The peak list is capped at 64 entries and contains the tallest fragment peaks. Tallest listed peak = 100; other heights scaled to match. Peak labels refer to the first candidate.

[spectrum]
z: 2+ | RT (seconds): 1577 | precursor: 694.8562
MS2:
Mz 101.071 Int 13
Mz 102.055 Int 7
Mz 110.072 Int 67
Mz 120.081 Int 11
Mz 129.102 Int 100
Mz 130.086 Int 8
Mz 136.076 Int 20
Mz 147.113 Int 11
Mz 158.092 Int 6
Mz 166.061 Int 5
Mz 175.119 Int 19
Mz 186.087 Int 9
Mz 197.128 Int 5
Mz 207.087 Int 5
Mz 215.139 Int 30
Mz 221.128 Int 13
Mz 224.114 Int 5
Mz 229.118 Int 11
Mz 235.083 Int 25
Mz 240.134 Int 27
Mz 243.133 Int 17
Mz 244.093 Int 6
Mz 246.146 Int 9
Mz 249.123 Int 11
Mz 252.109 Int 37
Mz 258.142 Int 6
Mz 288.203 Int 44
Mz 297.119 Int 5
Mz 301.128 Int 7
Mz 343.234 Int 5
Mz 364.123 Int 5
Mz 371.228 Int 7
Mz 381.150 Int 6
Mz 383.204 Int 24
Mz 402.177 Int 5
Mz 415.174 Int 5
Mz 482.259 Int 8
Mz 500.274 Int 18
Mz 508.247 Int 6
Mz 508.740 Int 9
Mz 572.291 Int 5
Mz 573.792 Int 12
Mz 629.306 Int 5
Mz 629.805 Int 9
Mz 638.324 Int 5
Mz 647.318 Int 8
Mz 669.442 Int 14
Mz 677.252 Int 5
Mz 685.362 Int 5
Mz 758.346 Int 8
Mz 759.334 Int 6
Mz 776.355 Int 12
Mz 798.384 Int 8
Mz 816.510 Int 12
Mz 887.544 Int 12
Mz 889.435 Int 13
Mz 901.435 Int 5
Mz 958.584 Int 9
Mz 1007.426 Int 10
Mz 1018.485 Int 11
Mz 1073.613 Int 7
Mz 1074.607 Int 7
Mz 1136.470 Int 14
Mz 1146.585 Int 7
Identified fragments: [(102.055, "E immonium"), (110.072, "H immonium"), (136.076, "Y immonium"), (215.139, "a2"), (229.118, "y2-NH3"), (243.133, "b2"), (246.146, "y2"), (343.234, "a3"), (371.228, "b3"), (383.204, "y3"), (402.177, "internal TYH"), (415.174, "internal YHN"), (482.259, "b4-H2O"), (500.274, "b4"), (572.291, "b9 2+"), (573.792, "y9 2+"), (629.306, "b10 2+"), (629.805, "y10-NH3 2+"), (638.324, "y10 2+"), (647.318, "y5"), (758.346, "y6-H2O"), (759.334, "y6-NH3"), (776.355, "y6"), (889.435, "y7"), (1018.485, "y8"), (1146.585, "y9")]
Proposed sequence: LEKEIETYHNL (secure)
Modified residues: none
Molecular formula: C62H97N15O21
Precursor error: -0.4 ppm
Share of listed intensity explained: 39%
Cleavages seen: 9 of 10
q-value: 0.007
Specificity: one end was not made by the enzyme

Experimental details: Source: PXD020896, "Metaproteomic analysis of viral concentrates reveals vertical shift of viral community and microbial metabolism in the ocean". Sample conditions: organism: marine metagenome; material: seawater viral concentrate; extract: exoproteins 10 kDa to 0.2 µm, TCA/acetone precipitated. The sample was digested using trypsin. The mass spectrometer used was Q Exactive, with HCD as the fragmentation method.